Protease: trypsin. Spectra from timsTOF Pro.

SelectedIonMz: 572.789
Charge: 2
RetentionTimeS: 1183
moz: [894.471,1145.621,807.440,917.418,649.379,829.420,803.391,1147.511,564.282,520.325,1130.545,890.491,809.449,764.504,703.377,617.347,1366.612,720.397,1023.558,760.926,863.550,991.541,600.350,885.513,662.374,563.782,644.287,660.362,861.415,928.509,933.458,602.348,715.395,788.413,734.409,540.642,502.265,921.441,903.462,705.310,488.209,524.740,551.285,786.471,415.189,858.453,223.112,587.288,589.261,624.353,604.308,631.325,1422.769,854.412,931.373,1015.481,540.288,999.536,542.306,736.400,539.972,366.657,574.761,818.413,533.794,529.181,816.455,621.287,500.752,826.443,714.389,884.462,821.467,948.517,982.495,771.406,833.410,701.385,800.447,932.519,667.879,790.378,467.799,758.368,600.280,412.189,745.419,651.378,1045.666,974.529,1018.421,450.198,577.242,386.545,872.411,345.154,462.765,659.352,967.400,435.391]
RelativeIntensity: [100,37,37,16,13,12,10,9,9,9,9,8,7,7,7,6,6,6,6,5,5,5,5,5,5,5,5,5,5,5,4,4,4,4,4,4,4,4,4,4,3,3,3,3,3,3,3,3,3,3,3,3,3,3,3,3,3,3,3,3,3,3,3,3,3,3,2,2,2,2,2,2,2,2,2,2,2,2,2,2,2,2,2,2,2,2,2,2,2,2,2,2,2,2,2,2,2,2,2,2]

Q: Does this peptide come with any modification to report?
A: None.

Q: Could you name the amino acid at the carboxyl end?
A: Arginine (R)

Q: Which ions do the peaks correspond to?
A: y4 (520.33); y6 (720.40); y7 (807.44); y8 (894.47); y6-NH3 (703.38); a2 (223.11); parent-H2O 2+ (563.78)

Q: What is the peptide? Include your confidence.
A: SYSSAEFVVR
How sure: confident